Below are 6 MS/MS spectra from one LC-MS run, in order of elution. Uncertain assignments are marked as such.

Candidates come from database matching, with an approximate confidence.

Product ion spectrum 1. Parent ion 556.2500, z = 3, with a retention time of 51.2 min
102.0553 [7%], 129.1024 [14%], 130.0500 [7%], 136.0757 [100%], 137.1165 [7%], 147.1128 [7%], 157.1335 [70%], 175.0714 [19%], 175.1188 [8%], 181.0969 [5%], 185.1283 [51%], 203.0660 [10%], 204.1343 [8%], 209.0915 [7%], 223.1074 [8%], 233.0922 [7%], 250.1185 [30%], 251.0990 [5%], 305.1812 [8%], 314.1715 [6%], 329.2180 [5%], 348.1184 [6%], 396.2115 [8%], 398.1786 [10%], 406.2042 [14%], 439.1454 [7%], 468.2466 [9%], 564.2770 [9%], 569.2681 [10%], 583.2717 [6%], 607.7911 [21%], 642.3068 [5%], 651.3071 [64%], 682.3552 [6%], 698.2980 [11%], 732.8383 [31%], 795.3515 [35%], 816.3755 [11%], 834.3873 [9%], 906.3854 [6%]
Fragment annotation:
- 136.0757: imm Y
- 175.0714: a2
- 175.1188: y1
- 203.0660: b2
- 348.1184: b3-18
- 406.2042: y4
- 564.2770: y10^2
- 569.2681: y5
- 607.7911: y11^2
- 642.3068: y12-18^2
- 651.3071: y12^2
- 682.3552: y6
- 732.8383: y13^2
First choice: DSYSSSRSDLYSSGR - 99%
Formula: C67H103N21O29 | Calculated mass: 1665.7231 Da | Protein's organism: Homo sapiens

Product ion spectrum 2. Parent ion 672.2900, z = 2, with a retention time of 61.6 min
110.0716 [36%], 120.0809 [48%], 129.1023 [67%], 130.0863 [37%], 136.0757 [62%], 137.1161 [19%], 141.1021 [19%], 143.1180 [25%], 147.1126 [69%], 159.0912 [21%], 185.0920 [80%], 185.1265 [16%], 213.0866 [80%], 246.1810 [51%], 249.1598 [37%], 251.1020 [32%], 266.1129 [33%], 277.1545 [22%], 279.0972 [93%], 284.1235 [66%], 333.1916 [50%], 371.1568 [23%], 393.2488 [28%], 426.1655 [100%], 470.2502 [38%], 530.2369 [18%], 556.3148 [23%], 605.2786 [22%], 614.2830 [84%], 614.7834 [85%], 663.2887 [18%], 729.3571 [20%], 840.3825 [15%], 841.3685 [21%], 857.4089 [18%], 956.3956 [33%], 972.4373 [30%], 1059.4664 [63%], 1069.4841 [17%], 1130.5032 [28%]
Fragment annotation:
- 110.0716: imm H
- 129.1023: y1-18
- 130.0863: y1-17
- 147.1126: y1
- 159.0912: imm W
- 185.0920: a2
- 213.0866: b2
- 266.1129: b3-18
- 284.1235: b3
- 333.1916: y2
- 371.1568: b4
- 470.2502: y3
- 530.2369: y8^2
- 605.2786: y10-18^2
- 614.2830: y10^2
- 614.7834: y10^2 isotope
- 840.3825: y6-17
- 857.4089: y6
- 972.4373: y7
- 1059.4664: y8
- 1130.5032: y9
First choice: DPASDQMQHWK selected as M+1 - 90%
Formula: C57H83N17O19S | Calculated mass: 1341.5772 Da | Protein's organism: Homo sapiens

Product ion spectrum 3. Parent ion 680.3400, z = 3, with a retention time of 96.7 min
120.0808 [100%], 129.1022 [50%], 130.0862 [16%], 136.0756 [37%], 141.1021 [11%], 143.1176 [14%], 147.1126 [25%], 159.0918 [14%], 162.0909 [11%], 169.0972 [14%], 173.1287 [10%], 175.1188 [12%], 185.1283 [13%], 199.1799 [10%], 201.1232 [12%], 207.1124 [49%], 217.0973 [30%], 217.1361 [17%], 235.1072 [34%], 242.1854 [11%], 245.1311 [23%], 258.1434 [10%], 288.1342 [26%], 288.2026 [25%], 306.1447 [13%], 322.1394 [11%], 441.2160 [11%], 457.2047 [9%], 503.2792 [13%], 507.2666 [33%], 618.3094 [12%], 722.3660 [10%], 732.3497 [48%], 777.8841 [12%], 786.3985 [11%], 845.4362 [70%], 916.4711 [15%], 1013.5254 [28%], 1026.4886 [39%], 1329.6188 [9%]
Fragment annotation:
- 120.0808: imm F
- 129.1022: y1-18
- 130.0862: y1-17
- 136.0756: imm Y
- 141.1021: int(PA-28)
- 147.1126: y1
- 169.0972: int(PA)
- 185.1283: int(AL)
- 207.1124: a2
- 217.0973: b2-18
- 235.1072: b2
- 242.1854: int(IK)
- 258.1434: y2-18
- 288.1342: b3-18
- 306.1447: b3
- 322.1394: int(SAY)
- 457.2047: int(LNDN)
- 503.2792: y4
- 507.2666: y9^2
- 618.3094: y5
- 732.3497: y6
- 845.4362: y7
- 916.4711: y8
- 1013.5254: y9
- 1026.4886: b9
- 1329.6188: y12
First choice: FSAYIKNSN(+0.98)PALNDNLEK - 50% / FSAYIKN(+0.98)SNPALNDNLEK - 50%
Protein's organism: Homo sapiens

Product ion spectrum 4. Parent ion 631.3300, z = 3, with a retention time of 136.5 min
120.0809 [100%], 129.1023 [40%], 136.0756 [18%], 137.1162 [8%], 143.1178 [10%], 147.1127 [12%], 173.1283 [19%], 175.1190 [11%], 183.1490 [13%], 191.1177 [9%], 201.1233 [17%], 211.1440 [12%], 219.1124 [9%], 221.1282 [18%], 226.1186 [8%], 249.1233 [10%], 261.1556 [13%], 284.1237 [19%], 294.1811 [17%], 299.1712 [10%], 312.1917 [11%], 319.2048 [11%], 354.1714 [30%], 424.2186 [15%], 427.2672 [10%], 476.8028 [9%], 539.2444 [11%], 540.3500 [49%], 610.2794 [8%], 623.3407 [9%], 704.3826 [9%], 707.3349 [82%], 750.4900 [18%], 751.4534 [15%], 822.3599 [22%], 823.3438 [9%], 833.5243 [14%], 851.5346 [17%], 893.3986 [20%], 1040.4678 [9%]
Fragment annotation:
- 120.0809: b2-18^2
- 129.1023: y1-18
- 136.0756: imm Y
- 147.1127: y1
- 183.1490: int(LP-28)
- 191.1177: int(FA-28)
- 211.1440: int(LP)
- 219.1124: int(FA)
- 221.1282: int(TF-28)
- 249.1233: int(TF)
- 261.1556: y2
- 284.1237: int(ADP)
- 294.1811: int(PLT-18)
- 299.1712: int(QGL)
- 312.1917: int(PLT)
- 319.2048: b6^2
- 354.1714: y6^2
- 424.2186: y3
- 427.2672: b4
- 539.2444: y4
- 540.3500: b5
- 610.2794: y5
- 707.3349: y6
- 750.4900: b7
- 822.3599: y7
- 833.5243: b8-18
- 851.5346: b8
- 893.3986: y8
- 1040.4678: y9
First choice: KQGLLPLTFADPADYNK selected as M+1 - 90%
Formula: C87H135N21O26 | Calculated mass: 1889.9887 Da | Protein's organism: Homo sapiens

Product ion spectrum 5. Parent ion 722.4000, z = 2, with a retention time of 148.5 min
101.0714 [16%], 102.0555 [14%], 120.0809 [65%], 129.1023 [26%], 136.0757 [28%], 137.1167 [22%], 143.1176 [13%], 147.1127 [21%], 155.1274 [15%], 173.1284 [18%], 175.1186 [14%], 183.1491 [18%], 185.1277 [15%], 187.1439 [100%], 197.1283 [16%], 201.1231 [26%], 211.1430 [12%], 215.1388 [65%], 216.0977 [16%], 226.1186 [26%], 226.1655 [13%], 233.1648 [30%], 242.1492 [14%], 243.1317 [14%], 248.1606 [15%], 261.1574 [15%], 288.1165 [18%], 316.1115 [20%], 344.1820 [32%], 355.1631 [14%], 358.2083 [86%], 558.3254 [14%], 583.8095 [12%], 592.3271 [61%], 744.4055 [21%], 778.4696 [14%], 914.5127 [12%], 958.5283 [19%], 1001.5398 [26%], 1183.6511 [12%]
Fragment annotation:
- 102.0555: imm E
- 129.1023: y1-18
- 147.1127: y1
- 173.1284: int(SL-28)
- 183.1491: int(LP-28)
- 187.1439: a2
- 197.1283: b2-18
- 201.1231: int(SL)
- 211.1430: int(LP)
- 215.1388: b2
- 261.1574: y3
- 344.1820: b3
- 358.2083: y4
- 558.3254: y6
- 744.4055: y7
- 914.5127: y9
- 1001.5398: y10
- 1183.6511: b11
First choice: TLEVSGLWSLPGGK - 90%
Formula: C66H106N16O20 | Calculated mass: 1442.7769 Da | Protein's organism: Homo sapiens

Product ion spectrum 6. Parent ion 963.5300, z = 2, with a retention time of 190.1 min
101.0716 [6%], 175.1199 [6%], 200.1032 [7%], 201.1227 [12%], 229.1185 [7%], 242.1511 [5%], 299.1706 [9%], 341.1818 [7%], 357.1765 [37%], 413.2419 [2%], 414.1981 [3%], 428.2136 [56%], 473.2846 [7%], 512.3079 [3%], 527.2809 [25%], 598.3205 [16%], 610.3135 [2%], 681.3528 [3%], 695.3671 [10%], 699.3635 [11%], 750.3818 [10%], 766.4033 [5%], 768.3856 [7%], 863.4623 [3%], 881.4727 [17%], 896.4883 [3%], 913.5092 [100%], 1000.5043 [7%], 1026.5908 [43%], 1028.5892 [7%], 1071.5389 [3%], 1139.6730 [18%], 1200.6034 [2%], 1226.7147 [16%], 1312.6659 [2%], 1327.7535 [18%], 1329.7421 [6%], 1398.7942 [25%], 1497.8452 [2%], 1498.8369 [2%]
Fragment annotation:
- 101.0716: imm Q
- 175.1199: y1
- 200.1032: int(QA)
- 201.1227: a2
- 229.1185: b2
- 242.1511: int(IQ)
- 299.1706: int(QAV)
- 357.1765: b3
- 428.2136: b4
- 473.2846: y4
- 527.2809: b5
- 598.3205: b6
- 681.3528: b7-18
- 699.3635: b7
- 768.3856: b8-18
- 881.4727: b9-18
- 896.4883: y8-17
- 913.5092: y8
- 1026.5908: y9
- 1139.6730: y10
- 1226.7147: y11
- 1327.7535: y12
- 1398.7942: y13
- 1497.8452: y14
- 1498.8369: y14 isotope
First choice: DIQAVATSLLPLTEANLR selected as M+1 - 90%
Formula: C84H145N23O28 | Calculated mass: 1924.0629 Da | Protein's organism: Homo sapiens

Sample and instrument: The material is from Homo sapiens. Sample conditions: material: prostate tissue, FFPE radical prostatectomy; method: Super-SILAC spike-in standard, Q Exactive; extract: whole cell protein extract, FASP digest, SAX fractionation. Enzyme used for proteolysis: trypsin. How were the ions fragmented? By HCD.